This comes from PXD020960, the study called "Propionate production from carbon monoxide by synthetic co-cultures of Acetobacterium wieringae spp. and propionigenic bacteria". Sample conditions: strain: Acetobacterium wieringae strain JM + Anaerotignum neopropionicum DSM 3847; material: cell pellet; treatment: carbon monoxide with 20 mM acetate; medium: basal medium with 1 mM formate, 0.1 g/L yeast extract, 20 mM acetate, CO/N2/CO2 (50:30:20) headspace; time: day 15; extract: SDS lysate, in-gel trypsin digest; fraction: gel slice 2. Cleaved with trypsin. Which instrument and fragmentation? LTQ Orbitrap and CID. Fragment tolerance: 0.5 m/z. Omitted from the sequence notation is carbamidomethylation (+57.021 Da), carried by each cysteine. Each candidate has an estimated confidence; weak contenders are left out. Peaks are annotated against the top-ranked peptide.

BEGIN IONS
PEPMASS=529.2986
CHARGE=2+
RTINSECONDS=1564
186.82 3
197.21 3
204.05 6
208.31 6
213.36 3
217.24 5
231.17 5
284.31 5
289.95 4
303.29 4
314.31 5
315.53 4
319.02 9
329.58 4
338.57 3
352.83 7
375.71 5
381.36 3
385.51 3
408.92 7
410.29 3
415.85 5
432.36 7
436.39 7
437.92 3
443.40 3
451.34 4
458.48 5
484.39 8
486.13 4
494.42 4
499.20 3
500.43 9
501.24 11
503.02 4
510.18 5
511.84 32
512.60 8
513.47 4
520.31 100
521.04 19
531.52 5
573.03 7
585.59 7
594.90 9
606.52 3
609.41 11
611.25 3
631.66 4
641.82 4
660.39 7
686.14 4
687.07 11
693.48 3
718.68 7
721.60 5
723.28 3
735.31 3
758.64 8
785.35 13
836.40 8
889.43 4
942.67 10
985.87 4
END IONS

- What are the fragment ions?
  520.31 p-H2O^2+ | 609.41 b6-NH3 | 319.02 y3 | 836.40 b8-H2O | 660.39 y6 | 432.36 y4 | 204.05 y2 | 510.18 b5-NH3

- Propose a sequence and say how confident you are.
  - QLGVEVIDGK (near certain)

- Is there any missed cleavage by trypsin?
  Zero missed sites.

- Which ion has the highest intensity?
  m/z 520.31 is assigned as p-H2O^2+, that is, the whole peptide after loss of water.

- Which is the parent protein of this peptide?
  Extracellular solute-binding protein (LNN31_18085, A0ABY6HDQ6, Acetobacterium wieringae), residues 228 to 237 (other genes whose proteins hold it: 2).

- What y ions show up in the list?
  y2, y3, y4 and y6.